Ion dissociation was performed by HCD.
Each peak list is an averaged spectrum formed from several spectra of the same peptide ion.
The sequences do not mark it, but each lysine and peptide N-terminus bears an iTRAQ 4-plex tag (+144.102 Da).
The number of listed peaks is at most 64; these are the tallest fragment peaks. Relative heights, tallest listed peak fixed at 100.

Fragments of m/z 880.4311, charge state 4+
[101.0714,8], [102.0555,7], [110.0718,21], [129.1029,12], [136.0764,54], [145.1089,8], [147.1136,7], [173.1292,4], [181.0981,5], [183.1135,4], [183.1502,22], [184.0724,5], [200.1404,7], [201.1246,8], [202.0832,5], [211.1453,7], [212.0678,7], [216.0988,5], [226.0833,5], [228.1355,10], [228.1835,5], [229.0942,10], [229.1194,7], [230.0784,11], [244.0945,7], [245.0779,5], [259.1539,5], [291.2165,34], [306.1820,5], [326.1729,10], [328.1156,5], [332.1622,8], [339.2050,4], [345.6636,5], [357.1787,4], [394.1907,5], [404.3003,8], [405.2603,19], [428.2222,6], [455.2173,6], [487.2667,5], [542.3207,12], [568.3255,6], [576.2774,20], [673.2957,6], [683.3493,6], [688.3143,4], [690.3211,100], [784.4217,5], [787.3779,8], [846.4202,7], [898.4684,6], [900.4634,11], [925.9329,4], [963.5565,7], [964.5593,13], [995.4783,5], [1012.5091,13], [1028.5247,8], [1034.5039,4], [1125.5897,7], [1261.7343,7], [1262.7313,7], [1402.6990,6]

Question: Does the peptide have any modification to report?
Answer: Nope.

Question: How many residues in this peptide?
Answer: Peptide length = 27 residues.

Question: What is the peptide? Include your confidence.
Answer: NTTDNPIQPIDETYQELNYLNNNQHNK
Posterior probability: 0.99
Close rivals: -

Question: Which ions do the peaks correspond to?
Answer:
101.0714 imm Q
102.0555 imm E
110.0718 imm H
136.0764 imm Y
145.1089 cleaved tag
183.1502 PI-CO internal
200.1404 LN-CO internal
201.1246 ID-CO internal
202.0832 DN-CO internal
211.1453 PI internal
228.1355 LN internal
229.0942 NN internal
229.1194 ID internal
230.0784 DN internal
245.0779 DE internal
259.1539 b1
291.2165 y1
326.1729 PID internal
339.2050 PIQ internal
357.1787 ELN internal
405.2603 y2
455.2173 PIDE internal
542.3207 y3
576.2774 b4
673.2957 b5-NH3
690.3211 b5
784.4217 y5
787.3779 b6
898.4684 y6
900.4634 b7
995.4783 y7-NH3
1012.5091 y7
1028.5247 b8
1402.6990 y10

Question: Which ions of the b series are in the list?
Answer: b1, b4, b5, b6, b7 and b8.